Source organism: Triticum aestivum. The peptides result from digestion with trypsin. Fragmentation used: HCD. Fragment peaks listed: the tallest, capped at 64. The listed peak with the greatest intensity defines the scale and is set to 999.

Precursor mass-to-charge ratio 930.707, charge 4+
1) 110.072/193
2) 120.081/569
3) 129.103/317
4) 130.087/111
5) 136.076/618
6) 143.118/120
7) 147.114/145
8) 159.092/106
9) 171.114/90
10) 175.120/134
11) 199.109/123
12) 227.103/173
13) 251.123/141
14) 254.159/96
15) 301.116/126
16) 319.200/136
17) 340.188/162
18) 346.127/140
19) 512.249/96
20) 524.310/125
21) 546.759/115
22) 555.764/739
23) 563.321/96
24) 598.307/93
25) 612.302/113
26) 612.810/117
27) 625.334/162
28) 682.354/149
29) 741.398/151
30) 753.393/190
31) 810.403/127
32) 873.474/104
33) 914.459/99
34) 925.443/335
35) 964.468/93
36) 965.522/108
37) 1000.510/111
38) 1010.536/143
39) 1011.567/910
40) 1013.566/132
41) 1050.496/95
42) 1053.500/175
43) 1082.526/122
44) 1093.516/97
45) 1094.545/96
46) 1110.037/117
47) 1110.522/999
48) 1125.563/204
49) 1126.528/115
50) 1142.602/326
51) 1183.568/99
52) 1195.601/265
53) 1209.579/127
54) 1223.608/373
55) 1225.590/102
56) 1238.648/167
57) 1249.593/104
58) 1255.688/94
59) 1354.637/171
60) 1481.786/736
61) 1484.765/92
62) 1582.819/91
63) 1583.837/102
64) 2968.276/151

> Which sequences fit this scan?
{"RPEEIGAGDQGIMFGYATDETPELMPLTHMLATK": "90%"}

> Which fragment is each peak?
147.11 = y1 +K, 319.20 = y3 +AT, 563.32 = y5 +ML, 1011.57 = y9, 1142.60 = y10 +M, 1255.69 = y11 +L, 1481.79 = y13 +PE, 741.40 = y13^2+, 1582.82 = y14 +T, 964.47 = y17^2+ +TDE, 1110.04 = y20^2+ +GYA, 1183.57 = y21^2+ +F, 254.16 = b2 +RP, 512.25 = b4 +EE, 625.33 = b5 +I, 682.35 = b6 +G, 753.39 = b7 +A, 810.40 = b8 +G, 925.44 = b9 +D, 1053.50 = b10 +Q, 1110.52 = b11 +G, 555.76 = b11^2+, 1223.61 = b12 +I, 612.30 = b12^2+, 1354.64 = b13 +M, 129.10 = y1-H2O, 130.09 = y1-NH3, 1125.56 = y10-NH3, 1238.65 = y11-NH3, 546.76 = b11-H2O^2+, 1082.53 = a11, 1195.60 = a12, 143.12 = internal-IG-CO, 171.11 = internal-IG, 199.11 = internal-TP, 227.10 = internal-PE, 301.12 = internal-GDQ, 340.19 = internal-PEL, 346.13 = internal-TDE, 110.07 = imm(H), 120.08 = imm(F), 136.08 = imm(Y)